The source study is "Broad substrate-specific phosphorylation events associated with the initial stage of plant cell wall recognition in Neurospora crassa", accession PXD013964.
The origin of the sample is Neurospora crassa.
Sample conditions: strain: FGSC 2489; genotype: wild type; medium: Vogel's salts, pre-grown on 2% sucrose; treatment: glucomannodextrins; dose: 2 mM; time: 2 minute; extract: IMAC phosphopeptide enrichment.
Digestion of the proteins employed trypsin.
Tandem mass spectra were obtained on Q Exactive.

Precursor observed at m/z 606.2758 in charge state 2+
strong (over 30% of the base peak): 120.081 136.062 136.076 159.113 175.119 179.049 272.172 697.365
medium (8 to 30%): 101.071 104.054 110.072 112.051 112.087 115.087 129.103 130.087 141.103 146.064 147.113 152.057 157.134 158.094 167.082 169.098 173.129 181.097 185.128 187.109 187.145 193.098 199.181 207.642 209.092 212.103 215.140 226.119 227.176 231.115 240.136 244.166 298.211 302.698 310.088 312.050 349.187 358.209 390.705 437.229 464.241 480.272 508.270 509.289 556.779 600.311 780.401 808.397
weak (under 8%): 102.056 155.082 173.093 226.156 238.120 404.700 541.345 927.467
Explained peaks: 147.113 is y1, 244.166 is y2, 358.209 is y4, 600.311 is y7, 697.365 is y8, 349.187 is y8^2, 187.109 is b2, 129.103 is y1-H2O, 130.087 is y1-NH3, 226.156 is y2-H2O, 780.401 is y9-H3PO4, 390.705 is y9-H3PO4^2, 927.467 is y10-H3PO4, 464.241 is y10-H3PO4^2, 169.098 is b2-H2O, 159.113 is a2, 212.103 is internal GGP, 226.119 is internal PGA, 120.081 is imm. F
Interpretation: SVFT[Phospho]PGANGGPK, 0.99
PTMs: phosphorylation on T4
Formula: C50H79N14O19P
Mass error: -1.1 ppm
Species: Neurospora crassa
Peptide ends: one end was not made by the enzyme
Order not fixed by the main ion series: S1-V2, F3-T4, G6-N8